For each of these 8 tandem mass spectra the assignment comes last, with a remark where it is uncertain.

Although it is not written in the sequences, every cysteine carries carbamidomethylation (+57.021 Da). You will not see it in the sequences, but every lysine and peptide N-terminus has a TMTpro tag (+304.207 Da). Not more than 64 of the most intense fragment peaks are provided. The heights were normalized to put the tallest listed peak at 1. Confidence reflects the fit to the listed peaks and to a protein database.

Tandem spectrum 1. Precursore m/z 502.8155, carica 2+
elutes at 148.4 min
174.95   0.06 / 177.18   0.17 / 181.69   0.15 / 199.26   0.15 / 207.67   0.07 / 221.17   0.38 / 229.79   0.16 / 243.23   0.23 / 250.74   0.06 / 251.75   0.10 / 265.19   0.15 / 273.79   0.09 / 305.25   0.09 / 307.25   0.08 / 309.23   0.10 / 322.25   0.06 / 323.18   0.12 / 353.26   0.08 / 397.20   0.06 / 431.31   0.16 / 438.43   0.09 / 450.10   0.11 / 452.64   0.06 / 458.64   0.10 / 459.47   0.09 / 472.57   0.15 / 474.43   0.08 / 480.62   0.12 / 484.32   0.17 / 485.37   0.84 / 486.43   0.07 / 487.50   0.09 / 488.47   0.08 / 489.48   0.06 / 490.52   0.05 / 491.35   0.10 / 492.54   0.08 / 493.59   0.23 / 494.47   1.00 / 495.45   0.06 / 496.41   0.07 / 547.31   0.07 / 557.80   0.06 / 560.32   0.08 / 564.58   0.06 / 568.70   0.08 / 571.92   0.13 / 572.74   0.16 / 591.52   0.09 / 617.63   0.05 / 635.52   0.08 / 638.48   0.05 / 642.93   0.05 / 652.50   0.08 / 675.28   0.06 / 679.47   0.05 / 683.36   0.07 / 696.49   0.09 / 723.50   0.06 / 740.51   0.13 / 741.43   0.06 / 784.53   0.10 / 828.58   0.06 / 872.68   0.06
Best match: unassigned

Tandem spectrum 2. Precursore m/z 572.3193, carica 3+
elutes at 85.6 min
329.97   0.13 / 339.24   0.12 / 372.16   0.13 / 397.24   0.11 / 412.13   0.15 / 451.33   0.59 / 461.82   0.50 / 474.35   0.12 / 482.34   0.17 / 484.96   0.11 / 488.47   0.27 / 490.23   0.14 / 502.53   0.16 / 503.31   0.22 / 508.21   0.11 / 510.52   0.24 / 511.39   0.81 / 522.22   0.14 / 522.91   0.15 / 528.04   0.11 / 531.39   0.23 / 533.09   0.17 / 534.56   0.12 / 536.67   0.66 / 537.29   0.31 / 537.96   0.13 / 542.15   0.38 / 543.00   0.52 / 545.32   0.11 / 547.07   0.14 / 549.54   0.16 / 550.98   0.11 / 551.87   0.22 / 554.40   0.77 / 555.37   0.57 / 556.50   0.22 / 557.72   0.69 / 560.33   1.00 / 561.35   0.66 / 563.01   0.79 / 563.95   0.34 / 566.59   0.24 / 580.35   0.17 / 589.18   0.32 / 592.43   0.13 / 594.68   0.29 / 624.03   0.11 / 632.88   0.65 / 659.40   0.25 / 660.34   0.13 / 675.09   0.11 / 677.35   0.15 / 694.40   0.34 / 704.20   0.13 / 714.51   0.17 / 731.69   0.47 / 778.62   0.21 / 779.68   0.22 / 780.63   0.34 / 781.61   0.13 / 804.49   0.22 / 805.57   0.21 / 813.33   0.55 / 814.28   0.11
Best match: not identified

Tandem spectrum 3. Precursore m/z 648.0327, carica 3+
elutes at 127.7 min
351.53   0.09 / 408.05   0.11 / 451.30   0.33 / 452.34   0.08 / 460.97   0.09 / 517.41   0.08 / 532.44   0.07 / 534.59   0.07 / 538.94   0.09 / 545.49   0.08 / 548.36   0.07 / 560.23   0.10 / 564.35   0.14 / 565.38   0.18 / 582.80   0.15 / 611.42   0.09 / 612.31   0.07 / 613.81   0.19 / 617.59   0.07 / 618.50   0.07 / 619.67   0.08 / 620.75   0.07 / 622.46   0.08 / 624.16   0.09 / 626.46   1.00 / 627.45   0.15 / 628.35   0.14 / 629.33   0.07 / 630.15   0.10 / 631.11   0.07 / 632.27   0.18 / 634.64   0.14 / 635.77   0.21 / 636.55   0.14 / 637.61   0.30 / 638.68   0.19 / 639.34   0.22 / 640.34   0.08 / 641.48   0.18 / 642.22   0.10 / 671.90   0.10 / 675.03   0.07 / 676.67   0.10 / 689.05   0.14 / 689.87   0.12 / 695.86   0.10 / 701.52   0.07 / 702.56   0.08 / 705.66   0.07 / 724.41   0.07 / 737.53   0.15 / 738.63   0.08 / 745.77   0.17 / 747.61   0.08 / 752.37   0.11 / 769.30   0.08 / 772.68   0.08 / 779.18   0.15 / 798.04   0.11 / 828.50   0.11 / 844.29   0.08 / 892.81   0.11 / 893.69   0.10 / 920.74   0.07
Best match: unassigned

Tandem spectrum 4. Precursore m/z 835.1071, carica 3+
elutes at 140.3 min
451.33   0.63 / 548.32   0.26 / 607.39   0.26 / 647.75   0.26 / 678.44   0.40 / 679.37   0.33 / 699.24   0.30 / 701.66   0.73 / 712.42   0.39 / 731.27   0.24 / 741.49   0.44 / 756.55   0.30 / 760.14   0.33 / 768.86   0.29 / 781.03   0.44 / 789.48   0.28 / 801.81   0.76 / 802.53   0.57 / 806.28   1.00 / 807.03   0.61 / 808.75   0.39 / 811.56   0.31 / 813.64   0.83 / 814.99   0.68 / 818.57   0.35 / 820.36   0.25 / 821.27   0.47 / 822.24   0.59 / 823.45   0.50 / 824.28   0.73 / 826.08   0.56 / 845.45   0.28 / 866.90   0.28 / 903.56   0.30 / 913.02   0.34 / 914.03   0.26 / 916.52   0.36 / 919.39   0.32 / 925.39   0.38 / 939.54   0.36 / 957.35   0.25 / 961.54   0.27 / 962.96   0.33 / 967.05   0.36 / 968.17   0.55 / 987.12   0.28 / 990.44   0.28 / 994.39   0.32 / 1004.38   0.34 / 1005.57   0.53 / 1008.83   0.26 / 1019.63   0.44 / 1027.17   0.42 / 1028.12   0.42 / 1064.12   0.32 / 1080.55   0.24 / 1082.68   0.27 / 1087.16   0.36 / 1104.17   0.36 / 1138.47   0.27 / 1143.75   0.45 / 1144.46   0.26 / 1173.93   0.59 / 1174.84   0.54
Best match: none found

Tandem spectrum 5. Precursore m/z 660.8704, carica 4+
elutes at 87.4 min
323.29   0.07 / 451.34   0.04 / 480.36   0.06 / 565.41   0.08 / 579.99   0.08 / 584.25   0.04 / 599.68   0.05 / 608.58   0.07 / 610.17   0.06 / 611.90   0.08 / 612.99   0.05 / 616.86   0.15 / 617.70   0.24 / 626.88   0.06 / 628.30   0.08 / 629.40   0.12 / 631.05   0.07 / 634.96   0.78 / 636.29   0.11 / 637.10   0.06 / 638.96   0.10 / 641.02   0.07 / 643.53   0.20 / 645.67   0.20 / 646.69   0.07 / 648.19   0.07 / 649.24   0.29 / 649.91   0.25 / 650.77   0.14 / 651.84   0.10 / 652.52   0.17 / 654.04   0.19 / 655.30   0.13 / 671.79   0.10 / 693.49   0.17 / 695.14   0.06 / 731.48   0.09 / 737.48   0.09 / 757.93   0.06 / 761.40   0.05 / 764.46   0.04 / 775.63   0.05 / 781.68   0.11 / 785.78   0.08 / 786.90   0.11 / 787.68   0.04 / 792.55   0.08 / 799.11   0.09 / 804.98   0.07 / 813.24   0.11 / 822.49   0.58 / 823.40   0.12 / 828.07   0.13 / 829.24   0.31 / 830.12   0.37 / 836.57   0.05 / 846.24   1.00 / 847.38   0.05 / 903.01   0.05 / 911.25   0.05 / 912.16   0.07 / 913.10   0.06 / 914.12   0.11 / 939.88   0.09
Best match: not identified

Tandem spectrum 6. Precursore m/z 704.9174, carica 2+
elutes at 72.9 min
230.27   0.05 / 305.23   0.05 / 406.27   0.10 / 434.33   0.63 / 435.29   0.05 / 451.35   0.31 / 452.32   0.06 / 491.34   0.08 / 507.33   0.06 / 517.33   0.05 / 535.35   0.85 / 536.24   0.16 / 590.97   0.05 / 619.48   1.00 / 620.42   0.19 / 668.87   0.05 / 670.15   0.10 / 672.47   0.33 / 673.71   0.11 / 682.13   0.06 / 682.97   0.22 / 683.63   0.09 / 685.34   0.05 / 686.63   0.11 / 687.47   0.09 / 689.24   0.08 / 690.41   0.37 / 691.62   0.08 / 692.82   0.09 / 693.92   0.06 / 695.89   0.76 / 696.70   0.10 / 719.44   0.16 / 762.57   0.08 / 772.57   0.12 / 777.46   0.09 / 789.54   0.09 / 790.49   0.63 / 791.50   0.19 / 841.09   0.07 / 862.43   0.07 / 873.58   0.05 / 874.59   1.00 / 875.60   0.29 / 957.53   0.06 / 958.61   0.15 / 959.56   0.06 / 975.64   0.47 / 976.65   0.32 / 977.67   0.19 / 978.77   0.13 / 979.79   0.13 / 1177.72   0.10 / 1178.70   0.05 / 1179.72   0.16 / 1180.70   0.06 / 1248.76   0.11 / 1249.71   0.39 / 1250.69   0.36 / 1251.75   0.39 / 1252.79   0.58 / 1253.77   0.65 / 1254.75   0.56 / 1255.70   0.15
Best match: ETPSAPAK, high, 90%
Calculated monoisotopic mass: 1407.8219 Da
Mass error: -1.2 ppm
Bond coverage: 6 of 7
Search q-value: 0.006
Marked peaks: [(451.35, "y1"), (619.48, "y3"), (690.41, "y4"), (777.46, "y5"), (874.59, "y6"), (975.64, "y7"), (434.33, "b1"), (535.35, "b2"), (719.44, "b4"), (790.49, "b5"), (958.61, "b7"), (957.53, "y7-H2O"), (517.33, "b2-H2O"), (406.27, "a1"), (507.33, "a2"), (695.89, "p-H2O++"), (435.29, "b1 iso1"), (452.32, "y1 iso1"), (536.24, "b2 iso1"), (620.42, "y3 iso1"), (791.50, "b5 iso1"), (875.60, "y6 iso1"), (959.56, "b7 iso1"), (976.65, "y7 iso1")]

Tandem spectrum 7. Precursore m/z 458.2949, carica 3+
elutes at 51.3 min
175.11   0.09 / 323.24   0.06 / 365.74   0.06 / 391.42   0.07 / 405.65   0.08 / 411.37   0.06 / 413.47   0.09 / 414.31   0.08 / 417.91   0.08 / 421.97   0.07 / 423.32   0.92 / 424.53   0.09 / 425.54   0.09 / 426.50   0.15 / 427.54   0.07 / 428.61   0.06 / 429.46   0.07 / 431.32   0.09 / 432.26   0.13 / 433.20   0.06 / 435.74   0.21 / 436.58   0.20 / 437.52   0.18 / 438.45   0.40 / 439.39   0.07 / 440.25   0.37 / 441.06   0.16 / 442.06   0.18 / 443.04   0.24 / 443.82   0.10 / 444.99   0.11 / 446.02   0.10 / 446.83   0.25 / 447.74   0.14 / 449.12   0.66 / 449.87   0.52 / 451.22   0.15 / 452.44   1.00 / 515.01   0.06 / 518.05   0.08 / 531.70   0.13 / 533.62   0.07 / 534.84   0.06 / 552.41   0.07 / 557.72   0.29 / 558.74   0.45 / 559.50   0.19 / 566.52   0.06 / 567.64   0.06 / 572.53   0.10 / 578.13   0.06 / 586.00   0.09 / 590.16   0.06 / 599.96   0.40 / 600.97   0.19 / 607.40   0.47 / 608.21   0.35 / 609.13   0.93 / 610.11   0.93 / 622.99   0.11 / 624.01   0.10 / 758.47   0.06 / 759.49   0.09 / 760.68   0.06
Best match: unidentified

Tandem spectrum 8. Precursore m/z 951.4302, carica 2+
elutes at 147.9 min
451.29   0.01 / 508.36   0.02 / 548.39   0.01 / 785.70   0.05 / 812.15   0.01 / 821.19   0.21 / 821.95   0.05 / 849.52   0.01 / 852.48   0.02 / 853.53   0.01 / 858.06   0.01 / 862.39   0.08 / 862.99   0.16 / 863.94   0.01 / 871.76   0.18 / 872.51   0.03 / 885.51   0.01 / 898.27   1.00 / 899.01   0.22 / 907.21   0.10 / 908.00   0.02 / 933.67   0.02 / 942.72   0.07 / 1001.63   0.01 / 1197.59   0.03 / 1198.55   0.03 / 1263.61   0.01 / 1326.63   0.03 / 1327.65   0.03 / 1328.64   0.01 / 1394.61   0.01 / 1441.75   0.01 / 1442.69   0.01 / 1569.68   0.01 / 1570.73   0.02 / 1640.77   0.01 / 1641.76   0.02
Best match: no reliable match

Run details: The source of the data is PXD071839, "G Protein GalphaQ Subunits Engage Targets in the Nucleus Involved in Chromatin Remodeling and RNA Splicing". The sample was prepared from Homo sapiens. Recorded for this sample: strain: HEK293A; material: cells; extract: streptavidin pulldown of biotinylated proteins; multiplexed conditions: Galphaq(Q209L)-TurboID, Galphaq(wild type)-TurboID, TurboID-CaaX control. Protein cleavage by trypsin. MS instrument: Orbitrap Fusion | fragmentation: CID. Fragment tolerance: 0.5 m/z.